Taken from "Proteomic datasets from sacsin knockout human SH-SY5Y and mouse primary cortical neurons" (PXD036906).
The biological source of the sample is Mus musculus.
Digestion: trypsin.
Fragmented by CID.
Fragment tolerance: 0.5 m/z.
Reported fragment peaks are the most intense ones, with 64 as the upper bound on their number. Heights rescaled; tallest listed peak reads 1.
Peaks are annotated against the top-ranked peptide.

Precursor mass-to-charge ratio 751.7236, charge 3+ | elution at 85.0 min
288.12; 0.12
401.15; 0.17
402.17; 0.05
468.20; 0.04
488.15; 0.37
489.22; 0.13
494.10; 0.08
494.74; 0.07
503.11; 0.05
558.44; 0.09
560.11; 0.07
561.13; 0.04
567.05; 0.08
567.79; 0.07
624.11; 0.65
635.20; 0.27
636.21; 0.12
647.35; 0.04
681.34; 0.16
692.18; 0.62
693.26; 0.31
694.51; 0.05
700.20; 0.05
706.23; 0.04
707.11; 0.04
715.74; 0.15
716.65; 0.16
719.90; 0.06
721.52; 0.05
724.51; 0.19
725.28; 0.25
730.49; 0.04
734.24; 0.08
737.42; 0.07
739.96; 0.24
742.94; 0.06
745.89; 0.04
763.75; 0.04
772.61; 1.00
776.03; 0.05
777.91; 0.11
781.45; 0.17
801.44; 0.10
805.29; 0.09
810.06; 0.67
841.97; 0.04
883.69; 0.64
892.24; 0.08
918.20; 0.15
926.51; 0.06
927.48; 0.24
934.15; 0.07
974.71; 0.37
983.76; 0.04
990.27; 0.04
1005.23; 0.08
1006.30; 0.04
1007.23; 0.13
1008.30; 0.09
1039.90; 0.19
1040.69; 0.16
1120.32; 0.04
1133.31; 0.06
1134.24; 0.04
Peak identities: 288.12 (y2); 401.15 (y3); 488.15 (y4); 635.20 (y5); 692.18 (y6); 805.29 (y7); 892.24 (y8); 1007.23 (y9); 560.11 (b3); 647.35 (b4); 776.03 (b5); 934.15 (b7); 1005.23 (b8); 1133.31 (b9); 624.11 (b10++); 681.34 (b11++); 725.28 (b12++); 781.45 (b13++); 810.06 (b14++); 883.69 (b15++); 1039.90 (b18++); 715.74 (b12-H2O++); 772.61 (b13-H2O++); 974.71 (b17-H2O++); 402.17 (y3 isotope); 489.22 (y4 isotope); 636.21 (y5 isotope); 693.26 (y6 isotope); 1006.30 (b8 isotope); 1008.30 (y9 isotope); 1134.24 (b9 isotope)
Match: (+229.16)-DSQSEGTAQLDSIGFSIIR
Confidence: 99%
Calculated monoisotopic mass: 2252.1487 Da
Mass error: +0.1 ppm
Explained intensity: 73%
Cleavages seen: 15 of 18
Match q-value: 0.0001
Protein match: Rho GTPase-activating protein 26 (Arhgap26, Q6ZQ82)
Location: 376-394
Organism: Mus musculus
Neutral mass: 2252.149 Da
Residues whose order the peaks leave open: D1-Q3, G6-T7